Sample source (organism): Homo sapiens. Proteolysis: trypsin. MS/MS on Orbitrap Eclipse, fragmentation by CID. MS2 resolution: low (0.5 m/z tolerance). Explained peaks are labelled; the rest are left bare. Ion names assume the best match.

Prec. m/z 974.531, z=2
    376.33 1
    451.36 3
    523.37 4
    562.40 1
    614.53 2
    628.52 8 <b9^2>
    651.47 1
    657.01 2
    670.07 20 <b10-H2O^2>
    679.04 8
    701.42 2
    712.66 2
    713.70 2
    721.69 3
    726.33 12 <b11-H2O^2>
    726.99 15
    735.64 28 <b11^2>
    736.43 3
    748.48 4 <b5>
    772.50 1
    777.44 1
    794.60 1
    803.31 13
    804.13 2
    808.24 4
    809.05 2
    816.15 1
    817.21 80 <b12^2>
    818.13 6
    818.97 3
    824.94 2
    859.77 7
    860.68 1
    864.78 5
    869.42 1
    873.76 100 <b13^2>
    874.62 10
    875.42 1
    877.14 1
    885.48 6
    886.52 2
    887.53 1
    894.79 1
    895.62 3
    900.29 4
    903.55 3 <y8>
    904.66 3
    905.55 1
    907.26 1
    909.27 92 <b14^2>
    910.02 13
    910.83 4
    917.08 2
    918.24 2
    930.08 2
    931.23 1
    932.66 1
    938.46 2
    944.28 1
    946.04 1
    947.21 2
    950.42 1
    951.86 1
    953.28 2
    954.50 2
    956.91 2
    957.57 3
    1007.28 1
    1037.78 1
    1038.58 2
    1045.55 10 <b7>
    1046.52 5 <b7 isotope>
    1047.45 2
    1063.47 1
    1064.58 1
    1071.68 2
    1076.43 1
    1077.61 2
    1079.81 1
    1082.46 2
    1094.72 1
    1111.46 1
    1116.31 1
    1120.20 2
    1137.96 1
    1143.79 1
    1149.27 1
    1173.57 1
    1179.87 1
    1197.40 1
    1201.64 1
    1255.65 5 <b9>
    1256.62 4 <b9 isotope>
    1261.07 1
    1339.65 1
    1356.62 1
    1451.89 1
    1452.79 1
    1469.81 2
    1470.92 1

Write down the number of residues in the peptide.
The peptide is 15 residues long.

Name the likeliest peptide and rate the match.
#1 [+304.2071]-ALGSDHC[+57.0215]PITLYLAL [high]

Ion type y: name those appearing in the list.
y8.